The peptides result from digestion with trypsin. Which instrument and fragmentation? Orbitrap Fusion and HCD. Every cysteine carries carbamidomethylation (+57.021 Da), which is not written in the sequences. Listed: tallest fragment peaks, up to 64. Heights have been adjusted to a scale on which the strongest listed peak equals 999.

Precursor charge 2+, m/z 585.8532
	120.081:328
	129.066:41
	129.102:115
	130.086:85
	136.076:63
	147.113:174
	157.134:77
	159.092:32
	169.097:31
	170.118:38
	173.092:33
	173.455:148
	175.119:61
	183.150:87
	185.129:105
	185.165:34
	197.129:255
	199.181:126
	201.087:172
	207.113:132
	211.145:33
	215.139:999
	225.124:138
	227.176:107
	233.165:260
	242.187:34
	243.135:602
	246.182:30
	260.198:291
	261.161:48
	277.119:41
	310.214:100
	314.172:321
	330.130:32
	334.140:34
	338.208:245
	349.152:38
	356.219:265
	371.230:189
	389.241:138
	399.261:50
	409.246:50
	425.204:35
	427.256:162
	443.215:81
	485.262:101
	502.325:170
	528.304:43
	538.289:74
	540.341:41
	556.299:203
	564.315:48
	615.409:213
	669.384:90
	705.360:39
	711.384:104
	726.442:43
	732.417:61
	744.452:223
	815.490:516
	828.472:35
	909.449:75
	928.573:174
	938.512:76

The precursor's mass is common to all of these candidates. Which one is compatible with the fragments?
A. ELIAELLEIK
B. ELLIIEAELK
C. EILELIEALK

Option: A; peptide: ELIAELLEIK. Matched fragment ions of the b and y series: 13 for A, 7 for B and 7 for C.

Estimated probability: 99%
What each peak is:
129.102 → y1-H2O
130.086 → y1-NH3
147.113 → y1
157.134 → internal-IA-CO
173.092 → internal-AE-CO
185.129 → internal-IA
199.181 → internal-LI-CO
201.087 → internal-AE
215.139 → a2
225.124 → b2-H2O
227.176 → internal-LI
242.187 → y2-H2O
243.135 → b2
260.198 → y2
314.172 → internal-IAE
338.208 → b3-H2O
356.219 → b3
371.230 → y3-H2O
389.241 → y3
399.261 → a4
409.246 → b4-H2O
427.256 → b4
485.262 → internal-ELLE
502.325 → y4
528.304 → a5
538.289 → b5-H2O
556.299 → b5
615.409 → y5
669.384 → b6
726.442 → y6-H2O
744.452 → y6
815.490 → y7
928.573 → y8
Probable second peptide in the scan: SFNLFIFER, charge 2, m/z 586.81; its peaks: y1 175.119, b3 349.152, y4 564.315, y5 711.384, y7 938.512